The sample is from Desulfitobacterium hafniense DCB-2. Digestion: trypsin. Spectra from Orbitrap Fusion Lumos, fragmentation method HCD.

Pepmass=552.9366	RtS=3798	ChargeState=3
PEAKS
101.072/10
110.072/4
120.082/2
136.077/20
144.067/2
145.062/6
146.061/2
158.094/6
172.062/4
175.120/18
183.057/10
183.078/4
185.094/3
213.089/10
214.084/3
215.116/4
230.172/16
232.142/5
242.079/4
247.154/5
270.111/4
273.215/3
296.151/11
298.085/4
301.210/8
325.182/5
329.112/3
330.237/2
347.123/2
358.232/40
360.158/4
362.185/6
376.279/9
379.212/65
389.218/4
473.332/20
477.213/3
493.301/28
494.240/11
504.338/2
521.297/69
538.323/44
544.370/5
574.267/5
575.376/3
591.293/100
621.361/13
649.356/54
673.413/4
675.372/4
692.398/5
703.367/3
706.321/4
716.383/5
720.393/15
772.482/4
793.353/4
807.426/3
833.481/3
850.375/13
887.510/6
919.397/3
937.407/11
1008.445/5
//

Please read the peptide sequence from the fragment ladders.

From precursor m/z 552.9366 and charge 3+, the neutral mass comes to 1655.788 Da.

The y ladder begins at 19.018 (water plus a proton) and is read from the C-terminus:
y1 175.120: +156.102 = R
y2 232.142: +57.022 = G
y3 379.212: +147.070 = F
y4 494.240: +115.028 = D
y5 591.293: +97.053 = P
y6 706.321: +115.028 = D
y7 793.353: +87.032 = S
y8 850.375: +57.022 = G
y9 937.407: +87.032 = S
y10 1008.445: +71.038 = A
Gap from the last y ion to MH+: 648.35 = a stretch that the mass alone does not identify

b series read N-terminus first; origin at a proton (1.007):
b1 301.210: +300.203 = A with the terminal +229.16
b2 358.232: +57.022 = G
b3 521.297: +163.065 = Y
b4 649.356: +128.059 = Q
b5 720.393: +71.037 = A
b6 807.426: +87.033 = S

So the match is [TMT6plex]-AGYQASGSDPDFGR, and its mass works out to 1655.774 Da.

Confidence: 0.99
Marked peaks:
175.120 → y1
232.142 → y2
379.212 → y3
494.240 → y4
591.293 → y5
296.151 → y5^2+
706.321 → y6
793.353 → y7
850.375 → y8
937.407 → y9
1008.445 → y10
301.210 → b1
358.232 → b2
521.297 → b3
649.356 → b4
720.393 → b5
807.426 → b6
158.094 → y1-NH3
215.116 → y2-NH3
362.185 → y3-NH3
477.213 → y4-NH3
574.267 → y5-NH3
919.397 → y9-H2O
703.367 → b5-NH3
273.215 → a1
330.237 → a2
493.301 → a3
621.361 → a4
692.398 → a5
145.062 → int SG
185.094 → int DP-CO
213.089 → int DP
347.123 → int SGSD
360.158 → int PDF
101.072 → immonium Q
120.082 → immonium F
136.077 → immonium Y
230.172 → tag ion